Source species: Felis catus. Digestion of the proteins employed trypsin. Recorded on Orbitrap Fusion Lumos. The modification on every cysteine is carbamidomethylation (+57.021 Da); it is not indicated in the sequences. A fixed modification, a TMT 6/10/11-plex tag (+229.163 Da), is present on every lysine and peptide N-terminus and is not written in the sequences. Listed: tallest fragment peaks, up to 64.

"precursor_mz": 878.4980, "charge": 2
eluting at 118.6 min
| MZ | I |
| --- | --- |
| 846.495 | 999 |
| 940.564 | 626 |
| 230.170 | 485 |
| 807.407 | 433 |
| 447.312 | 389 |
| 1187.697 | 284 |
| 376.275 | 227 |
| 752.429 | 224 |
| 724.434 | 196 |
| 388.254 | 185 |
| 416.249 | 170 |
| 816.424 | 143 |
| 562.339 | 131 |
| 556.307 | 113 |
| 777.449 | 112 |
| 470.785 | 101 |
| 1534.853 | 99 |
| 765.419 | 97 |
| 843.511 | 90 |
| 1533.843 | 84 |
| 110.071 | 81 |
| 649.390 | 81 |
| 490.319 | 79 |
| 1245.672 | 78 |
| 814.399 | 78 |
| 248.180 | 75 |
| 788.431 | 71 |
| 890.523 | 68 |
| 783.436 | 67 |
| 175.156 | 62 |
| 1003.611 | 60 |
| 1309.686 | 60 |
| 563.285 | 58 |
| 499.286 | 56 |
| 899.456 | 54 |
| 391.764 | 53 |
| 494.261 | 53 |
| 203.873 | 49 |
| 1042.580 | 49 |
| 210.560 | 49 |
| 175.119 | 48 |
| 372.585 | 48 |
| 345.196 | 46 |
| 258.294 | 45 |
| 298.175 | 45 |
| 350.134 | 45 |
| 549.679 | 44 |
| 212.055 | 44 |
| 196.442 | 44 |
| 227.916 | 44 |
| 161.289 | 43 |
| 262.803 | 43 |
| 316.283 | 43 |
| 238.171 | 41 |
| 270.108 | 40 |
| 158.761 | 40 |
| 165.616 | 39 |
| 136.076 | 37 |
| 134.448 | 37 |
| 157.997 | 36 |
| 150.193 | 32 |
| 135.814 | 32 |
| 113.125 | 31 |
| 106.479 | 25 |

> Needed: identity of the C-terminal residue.
Lysine, K.

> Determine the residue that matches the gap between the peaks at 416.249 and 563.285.
The separation is 147.036, consistent with methionine (M) with oxidation at residue mass 147.035.

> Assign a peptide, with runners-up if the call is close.
WM(+15.99)GPVPPAIN(+0.98)AK
P(correct): 99%
Also possible: none

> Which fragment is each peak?
846.495,precursor-CH4SO 2+
940.564,y7
230.170,intact tag
447.312,y2
376.275,y1
752.429,b5-CH4SO
388.254,a1
416.249,b1
816.424,b5
562.339,y3
556.307,b3-CH4SO
470.785,y7 2+
843.511,y6
788.431,a5
1309.686,b10
563.285,b2
499.286,b2-CH4SO
494.261,internal-PPAIN(+0.98)

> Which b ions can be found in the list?
b1, b2, b5 and b10.

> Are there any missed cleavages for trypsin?
Missed cleavages: none.

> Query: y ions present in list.
y1, y2, y3, y6 and y7.